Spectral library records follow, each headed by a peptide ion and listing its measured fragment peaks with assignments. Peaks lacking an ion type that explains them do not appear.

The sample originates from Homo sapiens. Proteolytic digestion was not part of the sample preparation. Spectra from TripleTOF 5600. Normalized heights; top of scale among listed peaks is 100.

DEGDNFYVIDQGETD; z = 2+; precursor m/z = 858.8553
235.09 : 89 <y2>; 531.19 : 69 <y5-H2O>; 549.21 : 33 <y5>; 646.24 : 34 <y6-H2O>
678.22 : 21 <b6>; 759.33 : 35 <y7-H2O>; 760.27 : 28 <y7-NH3>; 777.34 : 70 <y7>
824.29 : 100 <b7-NH3>; 841.29 : 32 <b7>; 876.39 : 22 <y8>; 922.33 : 22 <b8-H2O>
940.37 : 44 <b8>; 1039.48 : 23 <y9>; 1053.47 : 38 <b9>; 1296.57 : 24 <b11>
Chance of being right: 99%